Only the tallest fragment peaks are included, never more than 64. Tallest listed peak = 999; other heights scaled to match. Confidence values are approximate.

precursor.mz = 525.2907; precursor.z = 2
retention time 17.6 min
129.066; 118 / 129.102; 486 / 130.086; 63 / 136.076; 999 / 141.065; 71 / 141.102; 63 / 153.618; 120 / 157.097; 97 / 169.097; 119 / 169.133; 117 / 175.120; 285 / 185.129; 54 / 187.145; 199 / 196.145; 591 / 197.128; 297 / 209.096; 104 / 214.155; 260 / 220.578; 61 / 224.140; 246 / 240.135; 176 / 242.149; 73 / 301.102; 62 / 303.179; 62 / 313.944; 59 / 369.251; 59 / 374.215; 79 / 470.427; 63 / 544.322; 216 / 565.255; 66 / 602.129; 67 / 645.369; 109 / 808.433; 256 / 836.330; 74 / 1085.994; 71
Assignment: QLYTGLAQR
Reliability: 0.99
Competing matches: none close
PTMs: none; Molecular formula: C46H76N14O14; Backbone bonds with an ion: 6 of 8; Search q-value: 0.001; From protein: Citrate synthase (OB935_14995, A0AAW7HZ53); Observed mass: 1048.567 Da
Peak annotations:
136.076 → imm Y
175.120 → y(1)
185.129 → int(LA)
214.155 → a(2)
224.140 → b(2)-H2O
242.149 → b(2)
303.179 → y(2)
374.215 → y(3)
544.322 → y(5)
645.369 → y(6)
808.433 → y(7)

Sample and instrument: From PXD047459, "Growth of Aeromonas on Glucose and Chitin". Species in the dataset: Aeromonas bestiarum and Aeromonas rivuli. Recorded for this sample: strain: DSM 13956; material: culture supernatant (secretome); medium: M9 minimal medium with amorphous chitin 0.5 g/L. Digestion was done with trypsin. Data were collected with HCD fragmentation on Q Exactive HF.